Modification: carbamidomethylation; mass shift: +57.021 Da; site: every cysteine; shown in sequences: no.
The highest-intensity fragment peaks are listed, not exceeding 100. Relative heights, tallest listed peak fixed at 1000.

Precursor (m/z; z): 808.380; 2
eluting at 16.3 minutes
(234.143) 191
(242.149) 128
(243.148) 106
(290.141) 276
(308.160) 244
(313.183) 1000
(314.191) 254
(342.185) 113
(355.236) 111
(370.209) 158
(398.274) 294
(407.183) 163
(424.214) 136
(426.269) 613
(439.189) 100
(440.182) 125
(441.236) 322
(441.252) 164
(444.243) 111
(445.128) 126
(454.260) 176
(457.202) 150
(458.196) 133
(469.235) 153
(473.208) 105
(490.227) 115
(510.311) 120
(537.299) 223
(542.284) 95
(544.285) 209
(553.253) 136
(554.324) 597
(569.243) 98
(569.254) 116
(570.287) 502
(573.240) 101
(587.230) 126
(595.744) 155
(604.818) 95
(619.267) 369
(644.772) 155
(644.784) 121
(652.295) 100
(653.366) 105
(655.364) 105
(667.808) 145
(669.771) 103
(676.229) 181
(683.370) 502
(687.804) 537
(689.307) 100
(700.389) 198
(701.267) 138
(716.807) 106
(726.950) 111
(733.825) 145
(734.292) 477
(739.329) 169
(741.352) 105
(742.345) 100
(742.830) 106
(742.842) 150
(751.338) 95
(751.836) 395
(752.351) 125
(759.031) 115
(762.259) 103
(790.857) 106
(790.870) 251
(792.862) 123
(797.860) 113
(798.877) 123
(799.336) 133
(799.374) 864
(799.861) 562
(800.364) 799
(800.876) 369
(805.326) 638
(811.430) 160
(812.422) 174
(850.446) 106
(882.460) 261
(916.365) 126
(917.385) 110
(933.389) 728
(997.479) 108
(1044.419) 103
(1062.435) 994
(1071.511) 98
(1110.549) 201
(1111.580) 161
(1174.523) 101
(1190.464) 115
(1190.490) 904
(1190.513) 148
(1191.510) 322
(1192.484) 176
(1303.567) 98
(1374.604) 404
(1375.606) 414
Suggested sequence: IQALQQ[Deamidated]QADEAEDR, high, 99%
PTMs: deamidation on Q6
Intensity explained: 58%
Cleavages seen: 11 of 13
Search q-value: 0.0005
From protein: Tropomyosin alpha-4 chain (TPM4, P67936)
Neutral mass: 1614.745 Da
Matched peaks:
* 313.183 = b3
* 1062.435 = y9
* 1190.490 = y10
* 799.374 = prec-H2O(2+)
* 800.364 = prec-NH3(2+) iso1
* 933.389 = y8
* 805.326 = y7
* 426.269 = b4
* 554.324 = b5
* 799.861 = prec-NH3(2+)
* 687.804 = y12(2+)
* 683.370 = b6
* 734.292 = y6
* 1375.606 = y12 iso1
* 1374.604 = y12
* 751.836 = y13(2+)
* 619.267 = y5
* 398.274 = a4
* 290.141 = y2
* 882.460 = b8
* 537.299 = b5-NH3
* 811.430 = b7
* 595.744 = y10(2+)
* 457.202 = int QQ[Deamidated]QA
* 458.196 = y8-H2O(2+)
* 242.149 = b2
* 587.230 = y10-NH3(2+)
* 916.365 = y8-NH3
* 490.227 = y4
* 997.479 = b9
* 742.830 = y13-H2O(2+)
* 1044.419 = y9-H2O
* 652.295 = y11(2+)
* 1303.567 = y11

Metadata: The analysed material came from Homo sapiens. Cleavage enzyme: trypsin. Spectrometer: Bruker Daltonics timsTOF series.